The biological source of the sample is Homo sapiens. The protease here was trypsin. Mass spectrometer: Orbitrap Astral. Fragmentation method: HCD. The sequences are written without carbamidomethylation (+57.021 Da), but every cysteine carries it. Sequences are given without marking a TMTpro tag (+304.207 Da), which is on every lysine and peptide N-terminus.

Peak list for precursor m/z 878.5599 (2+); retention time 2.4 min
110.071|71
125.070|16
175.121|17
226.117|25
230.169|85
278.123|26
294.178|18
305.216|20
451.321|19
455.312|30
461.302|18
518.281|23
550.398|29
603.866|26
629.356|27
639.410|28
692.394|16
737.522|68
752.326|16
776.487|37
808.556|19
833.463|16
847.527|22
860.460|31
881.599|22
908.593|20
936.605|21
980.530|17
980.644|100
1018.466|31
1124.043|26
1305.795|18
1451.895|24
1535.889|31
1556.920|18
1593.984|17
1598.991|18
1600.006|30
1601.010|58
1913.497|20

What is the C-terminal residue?
Lysine, K.

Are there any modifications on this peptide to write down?
Modifications to report: none.

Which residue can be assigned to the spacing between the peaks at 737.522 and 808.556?
Delta = 71.034; match: alanine (A) (residue mass 71.037).

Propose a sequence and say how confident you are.
- KATAPEVK 0.99

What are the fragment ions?
305.216 = intact tag, 451.321 = y1, 550.398 = y2, 603.866 = b6^2, 737.522 = b1, 776.487 = y4, 808.556 = b2, 847.527 = y5, 881.599 = a3, 980.644 = b4, 1305.795 = b7

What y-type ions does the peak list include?
y1, y2, y4 and y5.

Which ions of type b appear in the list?
b1, b2, b4, b6 and b7.